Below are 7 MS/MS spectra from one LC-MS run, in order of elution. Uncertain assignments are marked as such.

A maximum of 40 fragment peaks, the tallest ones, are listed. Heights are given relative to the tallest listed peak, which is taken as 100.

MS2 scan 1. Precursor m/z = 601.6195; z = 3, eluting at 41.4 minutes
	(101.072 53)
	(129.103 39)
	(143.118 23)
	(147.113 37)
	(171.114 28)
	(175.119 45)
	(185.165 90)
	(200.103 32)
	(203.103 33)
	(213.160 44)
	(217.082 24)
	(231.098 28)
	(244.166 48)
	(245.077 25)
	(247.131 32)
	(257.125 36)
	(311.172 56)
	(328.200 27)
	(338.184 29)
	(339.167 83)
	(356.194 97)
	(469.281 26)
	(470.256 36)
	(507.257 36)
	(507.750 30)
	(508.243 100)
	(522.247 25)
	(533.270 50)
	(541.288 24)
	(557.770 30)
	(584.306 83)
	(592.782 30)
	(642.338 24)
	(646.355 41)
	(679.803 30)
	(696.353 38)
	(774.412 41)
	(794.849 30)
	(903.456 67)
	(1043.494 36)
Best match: VLTEDEAN[Deamidated]GTQTAHASR picked at isotope +2
Estimated confidence: 70%
Neutral mass: 1801.837 Da (M+2 peak)
Fragment annotation:
101.07	Q immonium
175.12	y1
185.17	a2
213.16	b2
522.25	y10²⁺
541.29	y5
557.77	y11²⁺
642.34	y6
679.80	y13²⁺
794.85	y15²⁺
1043.49	y10

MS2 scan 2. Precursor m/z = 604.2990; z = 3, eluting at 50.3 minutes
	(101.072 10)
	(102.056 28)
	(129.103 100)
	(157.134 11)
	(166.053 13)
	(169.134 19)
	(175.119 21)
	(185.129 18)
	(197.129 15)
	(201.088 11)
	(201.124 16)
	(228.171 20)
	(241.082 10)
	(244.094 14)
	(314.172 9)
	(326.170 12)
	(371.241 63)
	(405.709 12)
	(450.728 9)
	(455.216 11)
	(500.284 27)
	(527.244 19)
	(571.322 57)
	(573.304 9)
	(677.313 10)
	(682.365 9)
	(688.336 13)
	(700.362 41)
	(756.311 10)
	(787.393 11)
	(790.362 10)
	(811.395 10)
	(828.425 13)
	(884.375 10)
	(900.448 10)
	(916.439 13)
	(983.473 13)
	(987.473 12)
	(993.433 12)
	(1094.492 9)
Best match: VKPVEEN[Deamidated]GEQEAEPVR
Estimated confidence: 90%
Calculated mass: 1809.8745 Da | Backbone bonds with an ion: 7 of 15 | Neutral mass: 1809.875 Da | Residues whose order the peaks leave open: V1-K2, P3-E9, P14-V15
Fragment annotation:
101.07	Q immonium
102.06	E immonium
169.13	int(PV-CO)
175.12	y1
197.13	int(PV)
201.09	int(EA)
228.17	b2
326.17	int(PVE)
371.24	y3
405.71	y7-H2O²⁺
455.22	int(PVEE)
500.28	y4
571.32	y5
700.36	y6
811.40	y7-NH3
828.43	y7
983.47	b9
1094.49	b10-NH3

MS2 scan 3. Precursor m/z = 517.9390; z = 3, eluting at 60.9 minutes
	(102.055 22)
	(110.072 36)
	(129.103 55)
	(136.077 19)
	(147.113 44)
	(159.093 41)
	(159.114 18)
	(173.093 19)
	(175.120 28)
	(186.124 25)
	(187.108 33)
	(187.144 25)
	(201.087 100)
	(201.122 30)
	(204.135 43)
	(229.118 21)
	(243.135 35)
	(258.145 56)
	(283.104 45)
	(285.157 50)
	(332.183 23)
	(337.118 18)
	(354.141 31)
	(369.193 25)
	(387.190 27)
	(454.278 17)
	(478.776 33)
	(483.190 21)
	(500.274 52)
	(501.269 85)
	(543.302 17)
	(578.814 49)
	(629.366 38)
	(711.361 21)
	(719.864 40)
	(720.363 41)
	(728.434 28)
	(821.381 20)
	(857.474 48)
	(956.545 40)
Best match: ID[Dehydrated]GQAEVEVKPAEGK
Estimated confidence: 60%
Neutral mass: 1550.795 Da
Fragment annotation:
102.06	E immonium
129.10	y1-H2O
147.11	y1
186.12	y2-H2O
187.11	y2-NH3
204.14	y2
283.10	int(D[Dehydrated]GQ)
354.14	int(D[Dehydrated]GQA)
387.19	y4-NH3
478.78	y9²⁺
501.27	y5
543.30	y10²⁺
578.81	y11²⁺
629.37	y6
719.86	y14²⁺
720.36	y14²⁺ M+1
728.43	y7
857.47	y8
956.55	y9

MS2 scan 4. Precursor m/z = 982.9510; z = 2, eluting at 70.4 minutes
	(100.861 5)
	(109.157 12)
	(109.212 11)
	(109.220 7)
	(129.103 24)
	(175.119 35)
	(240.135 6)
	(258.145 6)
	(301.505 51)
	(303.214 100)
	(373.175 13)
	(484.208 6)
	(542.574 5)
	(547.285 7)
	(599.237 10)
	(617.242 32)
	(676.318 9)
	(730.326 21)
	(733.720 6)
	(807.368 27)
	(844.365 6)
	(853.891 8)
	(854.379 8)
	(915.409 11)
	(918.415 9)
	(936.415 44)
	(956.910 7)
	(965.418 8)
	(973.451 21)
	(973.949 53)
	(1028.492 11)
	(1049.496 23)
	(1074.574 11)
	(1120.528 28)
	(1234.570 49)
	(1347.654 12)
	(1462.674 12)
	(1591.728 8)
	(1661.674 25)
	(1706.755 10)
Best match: KEDEDINAIEMEEDKR picked at isotope +1
Estimated confidence: 99%
Calculated mass: 1962.8841 Da | Backbone bonds with an ion: 14 of 15 | Neutral mass: 1963.887 Da (M+1 peak) | Residues whose order the peaks leave open: E13-D14
Fragment annotation:
175.12	y1
240.14	b2-H2O
258.15	b2
303.21	y2
373.18	b3
484.21	b4-H2O
547.29	y4
599.24	b5-H2O
617.24	b5
676.32	y5
730.33	b6
807.37	y6
844.37	b7
853.89	y14²⁺
915.41	b8
918.42	y15²⁺
936.42	y7
973.45	parent-H2O²⁺
973.95	parent-NH3²⁺
1028.49	b9
1049.50	y8
1120.53	y9
1234.57	y10
1347.65	y11
1462.67	y12
1591.73	y13
1661.67	b14
1706.76	y14

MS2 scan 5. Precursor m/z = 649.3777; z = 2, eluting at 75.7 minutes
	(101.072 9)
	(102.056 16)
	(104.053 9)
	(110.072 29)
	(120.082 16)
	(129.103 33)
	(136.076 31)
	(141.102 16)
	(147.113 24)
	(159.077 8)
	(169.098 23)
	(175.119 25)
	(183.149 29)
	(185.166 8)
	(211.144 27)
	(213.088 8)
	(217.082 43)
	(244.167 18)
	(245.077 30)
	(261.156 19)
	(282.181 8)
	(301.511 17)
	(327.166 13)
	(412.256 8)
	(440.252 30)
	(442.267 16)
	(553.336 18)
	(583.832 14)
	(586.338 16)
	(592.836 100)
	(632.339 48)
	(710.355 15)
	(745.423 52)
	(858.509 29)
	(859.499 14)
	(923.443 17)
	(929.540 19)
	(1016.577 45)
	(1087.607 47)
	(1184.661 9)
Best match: LPASALLGK[Carbamidomethyl]ENK
Estimated confidence: 65%
Alternative assignments: LPASALLGKE[Carbamidomethyl]NK 5%
Positional isomers that this scan does not fully resolve.
Neutral mass: 1296.741 Da
Fragment annotation, taking the likeliest candidate:
102.06	E immonium
129.10	y1-H2O
141.10	int(PA-CO)
147.11	y1
159.08	int(AS)
169.10	int(PA)
183.15	a2
211.14	b2
261.16	y2
282.18	b3
327.17	int(PASA)
412.26	a5
440.25	b5
553.34	b6
583.83	y11-H2O²⁺
592.84	y11²⁺
632.34	y5
745.42	y6
858.51	y7
929.54	y8
1016.58	y9
1087.61	y10
1184.66	y11

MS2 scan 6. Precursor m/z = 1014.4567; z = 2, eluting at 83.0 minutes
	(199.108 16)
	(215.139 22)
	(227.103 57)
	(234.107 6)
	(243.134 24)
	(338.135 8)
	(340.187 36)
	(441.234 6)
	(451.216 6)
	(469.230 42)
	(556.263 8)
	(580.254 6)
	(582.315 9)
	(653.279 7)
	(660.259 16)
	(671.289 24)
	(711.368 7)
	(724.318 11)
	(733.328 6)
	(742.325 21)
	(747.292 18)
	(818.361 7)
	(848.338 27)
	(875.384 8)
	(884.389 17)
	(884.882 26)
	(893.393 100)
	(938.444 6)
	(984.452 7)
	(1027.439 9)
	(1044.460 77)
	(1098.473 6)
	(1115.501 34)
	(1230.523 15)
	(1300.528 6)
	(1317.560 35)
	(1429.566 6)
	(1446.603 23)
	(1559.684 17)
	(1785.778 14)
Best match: IEPELESDAPVTSHDSSTN
Estimated confidence: 99%
Calculated mass: 2026.8967 Da | Backbone bonds with an ion: 12 of 18 | Neutral mass: 2026.899 Da | Residues whose order the peaks leave open: I1-E2, P10-V11, H14-S17, T18-N19
Fragment annotation:
199.11	int(EP-CO)
215.14	a2
227.10	int(EP)
234.11	y2
243.13	b2
340.19	b3
441.23	a4
451.22	b4-H2O
469.23	b4
556.26	int(PELES)
582.32	b5
660.26	y6
671.29	int(PELESD)
747.29	y7
848.34	y8
884.39	y17-H2O²⁺
884.88	y17-NH3²⁺
893.39	y17²⁺
984.45	b9
1027.44	y10-NH3
1044.46	y10
1098.47	y11-NH3
1115.50	y11
1230.52	y12
1300.53	y13-NH3
1317.56	y13
1429.57	y14-NH3
1446.60	y14
1559.68	y15
1785.78	y17

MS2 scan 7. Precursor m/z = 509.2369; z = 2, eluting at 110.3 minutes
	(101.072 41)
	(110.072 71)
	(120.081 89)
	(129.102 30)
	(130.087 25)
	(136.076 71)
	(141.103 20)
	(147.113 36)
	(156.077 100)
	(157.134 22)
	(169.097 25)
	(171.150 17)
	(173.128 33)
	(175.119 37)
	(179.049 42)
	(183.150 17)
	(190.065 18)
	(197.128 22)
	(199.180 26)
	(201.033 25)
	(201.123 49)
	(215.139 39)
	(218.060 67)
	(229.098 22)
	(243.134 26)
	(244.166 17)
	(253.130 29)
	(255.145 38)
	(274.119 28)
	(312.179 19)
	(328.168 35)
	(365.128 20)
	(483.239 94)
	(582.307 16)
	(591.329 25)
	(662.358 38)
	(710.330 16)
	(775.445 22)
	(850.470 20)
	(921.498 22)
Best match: GC[Carbamidomethyl]FAVPMVH
Estimated confidence: 99%
Calculated mass: 1016.4572 Da | Backbone bonds with an ion: 6 of 8 | Neutral mass: 1016.459 Da | Residues whose order the peaks leave open: G1-C2, P6-M7
Fragment annotation:
110.07	H immonium
120.08	F immonium
156.08	y1
190.07	a2
218.06	b2
255.15	y2
328.17	int(VPM)
365.13	b3
483.24	y4
582.31	y5

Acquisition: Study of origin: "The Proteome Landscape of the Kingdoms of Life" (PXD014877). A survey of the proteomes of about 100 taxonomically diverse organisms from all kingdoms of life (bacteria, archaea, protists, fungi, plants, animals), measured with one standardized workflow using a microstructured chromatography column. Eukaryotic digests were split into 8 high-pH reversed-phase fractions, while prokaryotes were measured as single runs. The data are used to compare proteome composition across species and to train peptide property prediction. Experimental condition: organism: Gallus gallus; fraction: high-pH fraction 7. The digest was prepared with trypsin. The instrument was Q Exactive, and the fragmentation method was HCD.